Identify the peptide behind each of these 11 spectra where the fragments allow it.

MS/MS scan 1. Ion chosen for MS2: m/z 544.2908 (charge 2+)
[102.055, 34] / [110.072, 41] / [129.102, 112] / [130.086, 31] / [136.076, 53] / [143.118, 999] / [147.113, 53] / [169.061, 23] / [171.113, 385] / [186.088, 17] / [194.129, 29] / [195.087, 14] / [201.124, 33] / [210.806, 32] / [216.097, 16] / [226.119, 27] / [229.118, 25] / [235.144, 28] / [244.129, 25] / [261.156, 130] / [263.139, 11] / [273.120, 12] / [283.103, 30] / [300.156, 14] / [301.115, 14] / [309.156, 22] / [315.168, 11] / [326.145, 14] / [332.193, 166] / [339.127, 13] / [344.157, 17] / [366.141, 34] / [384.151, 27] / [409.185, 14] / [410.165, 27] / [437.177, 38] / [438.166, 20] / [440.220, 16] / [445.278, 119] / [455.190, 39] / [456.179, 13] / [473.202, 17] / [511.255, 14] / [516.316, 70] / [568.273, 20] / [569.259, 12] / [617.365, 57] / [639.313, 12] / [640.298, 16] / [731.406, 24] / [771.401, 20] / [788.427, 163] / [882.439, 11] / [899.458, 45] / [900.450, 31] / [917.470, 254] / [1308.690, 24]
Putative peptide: AVEGNTALANK, probability 0.99
Formula: C45H78N14O17 | Error: +0.1 ppm
Peak labels:
- 102.055: imm. E
- 129.102: y1-H2O
- 130.086: y1-NH3
- 143.118: a2
- 147.113: y1
- 171.113: b2
- 186.088: int. AN
- 201.124: int. VE-CO
- 216.097: int. NT
- 229.118: int. VE
- 244.129: y2-NH3
- 261.156: y2
- 273.120: int. GNT
- 283.103: int. EGN-H2O
- 300.156: b3
- 301.115: int. EGN
- 315.168: y3-NH3
- 332.193: y3
- 344.157: int. GNTA
- 445.278: y4
- 516.316: y5
- 617.365: y6
- 731.406: y7
- 771.401: y8-NH3
- 788.427: y8
- 899.458: y9-H2O
- 900.450: y9-NH3
- 917.470: y9

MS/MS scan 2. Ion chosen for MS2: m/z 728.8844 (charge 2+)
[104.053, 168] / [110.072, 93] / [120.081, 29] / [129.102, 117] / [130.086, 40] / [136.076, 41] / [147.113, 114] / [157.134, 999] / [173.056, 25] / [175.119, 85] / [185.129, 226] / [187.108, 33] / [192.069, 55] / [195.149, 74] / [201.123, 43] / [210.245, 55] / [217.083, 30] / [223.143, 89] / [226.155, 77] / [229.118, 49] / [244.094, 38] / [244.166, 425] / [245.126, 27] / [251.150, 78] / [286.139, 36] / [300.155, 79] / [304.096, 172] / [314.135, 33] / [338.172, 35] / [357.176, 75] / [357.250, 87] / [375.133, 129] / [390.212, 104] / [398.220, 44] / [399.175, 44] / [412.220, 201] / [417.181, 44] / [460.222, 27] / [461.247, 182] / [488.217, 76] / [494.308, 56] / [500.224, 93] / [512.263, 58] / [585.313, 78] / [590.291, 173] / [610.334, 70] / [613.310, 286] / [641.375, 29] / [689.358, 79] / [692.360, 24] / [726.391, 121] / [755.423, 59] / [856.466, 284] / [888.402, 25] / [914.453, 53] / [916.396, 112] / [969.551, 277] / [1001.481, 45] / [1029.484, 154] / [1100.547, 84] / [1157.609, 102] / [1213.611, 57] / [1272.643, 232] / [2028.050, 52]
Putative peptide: AIDGMITNFHLPK, probability 0.99
Formula: C66H105N17O18S | Error: -0.1 ppm
Peak labels:
- 104.053: imm. M
- 110.072: imm. H
- 120.081: imm. F
- 129.102: y1-H2O
- 130.086: y1-NH3
- 147.113: y1
- 157.134: a2
- 173.056: int. DG
- 185.129: b2
- 201.123: int. ID-CO
- 226.155: y2-H2O
- 229.118: int. ID
- 244.166: y2
- 251.150: int. HL
- 286.139: int. IDG
- 300.155: b3
- 304.096: int. DGM
- 357.176: b4
- 357.250: y3
- 398.220: int. FHL
- 399.175: int. NFH
- 417.181: int. IDGM
- 460.222: a5
- 488.217: b5
- 494.308: y4
- 500.224: int. TNFH
- 512.263: int. NFHL
- 641.375: y5
- 755.423: y6
- 856.466: y7
- 969.551: y8
- 1157.609: y10
- 1213.611: b11
- 1272.643: y11

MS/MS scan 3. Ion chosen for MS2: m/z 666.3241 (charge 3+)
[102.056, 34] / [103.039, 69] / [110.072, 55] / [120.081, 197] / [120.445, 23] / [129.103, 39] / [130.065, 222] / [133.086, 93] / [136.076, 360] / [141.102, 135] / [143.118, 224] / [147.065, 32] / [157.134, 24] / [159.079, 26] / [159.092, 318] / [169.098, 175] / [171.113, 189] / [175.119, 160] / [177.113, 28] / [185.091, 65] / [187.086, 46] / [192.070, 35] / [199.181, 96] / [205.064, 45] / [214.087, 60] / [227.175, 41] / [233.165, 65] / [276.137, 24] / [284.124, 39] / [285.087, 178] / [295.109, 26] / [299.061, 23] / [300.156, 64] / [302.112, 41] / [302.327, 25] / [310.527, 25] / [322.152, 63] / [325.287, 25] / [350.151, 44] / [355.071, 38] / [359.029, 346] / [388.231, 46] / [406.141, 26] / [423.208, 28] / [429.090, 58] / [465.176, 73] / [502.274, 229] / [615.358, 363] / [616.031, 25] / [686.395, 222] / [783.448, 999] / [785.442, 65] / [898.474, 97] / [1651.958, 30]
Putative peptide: GLEFM[Oxidation]GVYWDPALNNVR, probability 0.98
Formula: C91H133N23O26S | Error: -0.4 ppm
Peak labels:
- 102.056: imm. E
- 120.081: imm. F
- 136.076: imm. Y
- 141.102: int. PA-CO
- 143.118: a2
- 159.092: imm. W
- 169.098: int. PA
- 171.113: b2
- 175.119: y1
- 205.064: int. M[Oxidation]G
- 284.124: int. DPA
- 300.156: b3
- 302.112: int. WD
- 350.151: int. YW
- 388.231: y3
- 465.176: int. YWD
- 502.274: y4
- 615.358: y5
- 686.395: y6
- 783.448: y7
- 898.474: y8

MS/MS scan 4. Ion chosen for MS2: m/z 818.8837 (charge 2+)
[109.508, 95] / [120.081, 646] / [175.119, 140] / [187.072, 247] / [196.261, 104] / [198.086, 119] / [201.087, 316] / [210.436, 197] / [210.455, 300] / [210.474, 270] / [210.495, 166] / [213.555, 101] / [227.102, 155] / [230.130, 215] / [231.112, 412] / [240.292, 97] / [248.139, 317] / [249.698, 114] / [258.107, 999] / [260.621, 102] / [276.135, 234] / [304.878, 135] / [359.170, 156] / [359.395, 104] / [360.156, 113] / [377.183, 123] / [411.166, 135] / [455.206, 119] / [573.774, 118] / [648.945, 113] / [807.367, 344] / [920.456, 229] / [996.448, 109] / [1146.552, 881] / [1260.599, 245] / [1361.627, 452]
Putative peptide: QFTNPELC[+71.0371]DITER, probability 0.90
Peak labels:
- 120.081: imm. F
- 175.119: y1
- 227.102: int. PE
- 248.139: a2
- 276.135: b2
- 359.170: b3-H2O
- 360.156: b3-NH3
- 377.183: b3
- 573.774: y9^2
- 807.367: y6
- 920.456: y7
- 1146.552: y9
- 1260.599: y10
- 1361.627: y11

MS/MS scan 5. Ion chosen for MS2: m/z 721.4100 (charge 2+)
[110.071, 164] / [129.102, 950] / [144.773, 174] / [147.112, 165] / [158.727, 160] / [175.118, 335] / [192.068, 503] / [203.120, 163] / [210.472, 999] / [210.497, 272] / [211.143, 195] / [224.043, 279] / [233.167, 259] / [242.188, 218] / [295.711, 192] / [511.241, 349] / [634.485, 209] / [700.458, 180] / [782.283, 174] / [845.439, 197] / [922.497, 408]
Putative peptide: KLQNLNLLSGGER, probability 0.90
Formula: C61H108N20O20 | Error: +0.4 ppm
Peak labels:
- 175.118: y1
- 242.188: b2
- 845.439: y8

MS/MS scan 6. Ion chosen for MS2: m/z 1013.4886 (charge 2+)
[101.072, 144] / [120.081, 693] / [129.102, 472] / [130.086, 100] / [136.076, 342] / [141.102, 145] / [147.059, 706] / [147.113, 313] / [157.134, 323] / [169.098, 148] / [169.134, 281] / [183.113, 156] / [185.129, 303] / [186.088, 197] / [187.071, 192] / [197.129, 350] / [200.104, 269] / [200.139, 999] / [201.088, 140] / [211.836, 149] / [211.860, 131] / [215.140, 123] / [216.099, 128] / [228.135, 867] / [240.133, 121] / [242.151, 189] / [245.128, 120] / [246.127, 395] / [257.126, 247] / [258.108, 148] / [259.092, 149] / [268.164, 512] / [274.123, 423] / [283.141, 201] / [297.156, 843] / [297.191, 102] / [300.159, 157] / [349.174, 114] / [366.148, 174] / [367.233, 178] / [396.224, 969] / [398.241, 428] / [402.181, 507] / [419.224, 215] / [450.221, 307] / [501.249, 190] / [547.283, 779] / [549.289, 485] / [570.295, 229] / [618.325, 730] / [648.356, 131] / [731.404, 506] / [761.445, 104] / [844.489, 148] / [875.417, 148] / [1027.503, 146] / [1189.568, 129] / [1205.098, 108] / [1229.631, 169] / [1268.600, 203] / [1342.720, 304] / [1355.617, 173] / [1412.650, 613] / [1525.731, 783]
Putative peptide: NIC[+71.0371]VIGSC[+71.0371]SMDLVVTSDK, probability 0.90
Peak labels:
- 129.102: y1-H2O
- 130.086: y1-NH3
- 147.113: y1
- 200.139: a2
- 228.135: b2
- 349.174: y3
- 402.181: b3
- 450.221: y4
- 501.249: b4
- 549.289: y5
- 648.356: y6
- 761.445: y7
- 1268.600: y11
- 1355.617: y12
- 1412.650: y13
- 1525.731: y14

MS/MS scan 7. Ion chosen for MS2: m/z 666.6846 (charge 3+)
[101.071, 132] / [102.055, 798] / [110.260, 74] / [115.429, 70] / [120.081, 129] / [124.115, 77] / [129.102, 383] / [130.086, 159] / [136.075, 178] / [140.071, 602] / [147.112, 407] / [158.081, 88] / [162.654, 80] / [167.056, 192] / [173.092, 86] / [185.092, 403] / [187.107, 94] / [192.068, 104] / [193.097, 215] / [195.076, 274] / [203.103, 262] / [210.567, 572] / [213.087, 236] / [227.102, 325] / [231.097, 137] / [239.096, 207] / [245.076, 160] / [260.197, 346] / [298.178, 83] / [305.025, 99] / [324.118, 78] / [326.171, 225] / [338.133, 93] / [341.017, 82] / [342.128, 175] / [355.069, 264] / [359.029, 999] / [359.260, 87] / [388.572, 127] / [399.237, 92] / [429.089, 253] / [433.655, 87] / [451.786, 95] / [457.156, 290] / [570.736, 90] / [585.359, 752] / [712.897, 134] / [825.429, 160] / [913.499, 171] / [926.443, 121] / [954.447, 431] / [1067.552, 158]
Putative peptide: ETEDVLRELAQEPEVLK, probability 0.90
Formula: C86H144N22O32 | Error: +0.1 ppm
Peak labels:
- 101.071: imm. Q
- 102.055: a1
- 129.102: y1-H2O
- 130.086: y1-NH3
- 147.112: y1
- 203.103: a2
- 213.087: b2-H2O
- 231.097: b2
- 260.197: y2
- 326.171: int. PEV
- 342.128: b3-H2O
- 359.260: y3
- 399.237: int. LRE
- 457.156: b4-H2O
- 585.359: y5
- 712.897: y12^2
- 825.429: y7-NH3
- 913.499: y8
- 954.447: b8-H2O
- 1067.552: b9-H2O

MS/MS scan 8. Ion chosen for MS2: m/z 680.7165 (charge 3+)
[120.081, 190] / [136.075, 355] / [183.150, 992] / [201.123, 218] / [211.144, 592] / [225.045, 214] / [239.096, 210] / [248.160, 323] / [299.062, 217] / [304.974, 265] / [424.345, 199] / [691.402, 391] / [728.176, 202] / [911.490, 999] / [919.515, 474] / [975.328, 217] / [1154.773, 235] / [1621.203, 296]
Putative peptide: EGVQRDILPIVEGSTVVTK, probability 0.60 or none of these, probability 0.40
Peak labels:
- 248.160: y2
- 691.402: y7
- 911.490: b8
- 919.515: y9

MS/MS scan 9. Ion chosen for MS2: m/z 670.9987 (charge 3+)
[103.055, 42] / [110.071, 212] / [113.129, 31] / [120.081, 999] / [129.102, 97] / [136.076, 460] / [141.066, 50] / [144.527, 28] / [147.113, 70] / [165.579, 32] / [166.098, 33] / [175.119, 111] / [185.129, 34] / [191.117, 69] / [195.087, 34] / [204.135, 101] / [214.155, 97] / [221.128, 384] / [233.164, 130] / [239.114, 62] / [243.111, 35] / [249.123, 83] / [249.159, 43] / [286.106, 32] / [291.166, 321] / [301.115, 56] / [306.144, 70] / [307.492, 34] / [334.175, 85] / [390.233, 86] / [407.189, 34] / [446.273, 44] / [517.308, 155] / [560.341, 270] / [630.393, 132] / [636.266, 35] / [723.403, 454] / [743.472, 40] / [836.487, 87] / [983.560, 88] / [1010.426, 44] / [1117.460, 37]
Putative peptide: TFGAGDSYASAFIYGLVSGK, probability 0.99
Formula: C93H135N21O29 | Error: +0.4 ppm
Peak labels:
- 120.081: imm. F
- 129.102: y1-H2O
- 136.076: imm. Y
- 147.113: y1
- 204.135: y2
- 221.128: a2
- 249.123: b2
- 291.166: y3
- 301.115: int. GAGD
- 306.144: b3
- 334.175: int. IYG
- 390.233: y4
- 560.341: y6
- 636.266: b7
- 723.403: y7
- 836.487: y8
- 983.560: y9
- 1010.426: b11-H2O

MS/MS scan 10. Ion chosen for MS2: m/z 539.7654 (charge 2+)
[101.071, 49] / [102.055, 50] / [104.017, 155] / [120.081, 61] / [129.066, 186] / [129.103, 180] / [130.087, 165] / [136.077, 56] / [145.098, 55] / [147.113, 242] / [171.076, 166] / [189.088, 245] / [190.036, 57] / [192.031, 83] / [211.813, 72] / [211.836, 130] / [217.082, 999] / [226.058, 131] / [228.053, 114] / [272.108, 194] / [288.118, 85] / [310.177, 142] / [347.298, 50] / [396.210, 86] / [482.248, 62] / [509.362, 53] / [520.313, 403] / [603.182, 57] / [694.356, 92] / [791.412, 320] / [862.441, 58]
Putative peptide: TDAPC[+71.0371]PIYK, probability 0.90
Peak labels:
- 129.103: y1-H2O
- 130.087: y1-NH3
- 136.077: imm. Y
- 147.113: y1
- 189.088: a2
- 217.082: b2
- 272.108: int. PC[+71.0371]
- 288.118: b3
- 310.177: y2
- 396.210: y6^2
- 520.313: y4
- 694.356: y5
- 791.412: y6

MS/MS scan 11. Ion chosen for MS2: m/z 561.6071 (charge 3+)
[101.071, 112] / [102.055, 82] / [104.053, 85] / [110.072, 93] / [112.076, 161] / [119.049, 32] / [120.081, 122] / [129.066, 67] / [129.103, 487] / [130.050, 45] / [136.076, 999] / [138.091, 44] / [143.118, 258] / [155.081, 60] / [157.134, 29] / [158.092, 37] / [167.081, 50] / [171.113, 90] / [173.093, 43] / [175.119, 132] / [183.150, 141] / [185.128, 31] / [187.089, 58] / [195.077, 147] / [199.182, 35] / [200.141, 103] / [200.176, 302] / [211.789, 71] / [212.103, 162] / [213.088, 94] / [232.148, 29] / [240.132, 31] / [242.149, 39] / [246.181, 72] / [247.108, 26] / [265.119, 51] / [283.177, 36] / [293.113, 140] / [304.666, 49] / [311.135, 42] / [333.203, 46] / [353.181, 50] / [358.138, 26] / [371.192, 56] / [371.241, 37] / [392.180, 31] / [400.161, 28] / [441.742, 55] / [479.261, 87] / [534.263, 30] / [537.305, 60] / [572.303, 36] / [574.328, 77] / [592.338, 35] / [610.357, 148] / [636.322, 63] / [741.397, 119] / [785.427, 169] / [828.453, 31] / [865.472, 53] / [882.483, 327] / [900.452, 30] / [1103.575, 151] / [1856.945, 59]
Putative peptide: GRHDGLM[Oxidation]YYTIGQR, probability 0.90
Formula: C72H111N23O22S | Error: -0.0 ppm
Peak labels:
- 101.071: imm. Q
- 104.053: imm. M
- 110.072: imm. H
- 136.076: imm. Y
- 158.092: y1-NH3
- 175.119: y1
- 392.180: b7^2
- 574.328: y5
- 636.322: b6
- 900.452: y7

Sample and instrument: Source species: Bacillus subtilis subsp. subtilis str. 168. Digestion enzyme: trypsin. The data come from Q Exactive.